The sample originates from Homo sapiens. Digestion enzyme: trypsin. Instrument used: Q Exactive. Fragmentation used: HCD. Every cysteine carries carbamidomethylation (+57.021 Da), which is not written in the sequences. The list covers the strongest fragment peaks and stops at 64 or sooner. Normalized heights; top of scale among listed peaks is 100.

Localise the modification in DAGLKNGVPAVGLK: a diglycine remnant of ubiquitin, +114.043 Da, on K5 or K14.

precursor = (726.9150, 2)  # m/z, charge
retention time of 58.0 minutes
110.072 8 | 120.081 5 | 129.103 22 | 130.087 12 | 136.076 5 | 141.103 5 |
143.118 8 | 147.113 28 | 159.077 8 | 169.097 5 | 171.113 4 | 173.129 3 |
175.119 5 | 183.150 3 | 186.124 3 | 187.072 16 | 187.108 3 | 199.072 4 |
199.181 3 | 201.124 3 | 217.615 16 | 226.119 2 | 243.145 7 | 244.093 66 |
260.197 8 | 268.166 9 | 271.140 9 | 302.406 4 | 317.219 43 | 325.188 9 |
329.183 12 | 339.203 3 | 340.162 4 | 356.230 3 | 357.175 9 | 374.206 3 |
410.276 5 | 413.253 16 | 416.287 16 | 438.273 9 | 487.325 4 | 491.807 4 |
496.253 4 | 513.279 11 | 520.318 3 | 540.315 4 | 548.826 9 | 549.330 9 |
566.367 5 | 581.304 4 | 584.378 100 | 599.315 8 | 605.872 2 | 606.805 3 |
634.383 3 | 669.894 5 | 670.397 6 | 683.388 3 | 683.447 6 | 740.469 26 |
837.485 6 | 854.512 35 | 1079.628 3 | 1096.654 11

Looking at y1+ at 147.113, y3+ at 317.219 and y6+ at 584.378, the match is with K5, not with K14. The modification is on K5: DAGLK[+114.0429]NGVPAVGLK.

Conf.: confident
Peak identities: {"y6+": 584.378, "b3+": 244.093, "y3+": 317.219, "y9+": 854.512, "y1+": 147.113, "y8+": 740.469, "y1-H2O+": 129.103, "b2+": 187.072, "y4+": 416.287, "GLK[+114.0429] internal": 413.253, "a4+": 329.183, "y1-NH3+": 130.087, "y10+": 1096.654, "K[+114.0429]NGV internal": 513.279, "NGV internal": 271.140, "GVPA internal": 325.188, "y10++ M+1": 549.330, "PAVGL internal": 438.273, "y10++": 548.826, "VPA internal": 268.166, "b4+": 357.175, "a2+": 159.077, "b5+": 599.315, "y2+": 260.197, "GL-CO internal": 143.118, "y9-NH3+": 837.485, "y7+": 683.447, "PA internal": 169.097, "PA-CO internal": 141.103, "y10-NH3++": 540.315, "b5-H2O+": 581.304, "GL internal": 171.113, "y5+": 487.325, "y10-NH3+": 1079.628, "LK[+114.0429] internal": 356.230}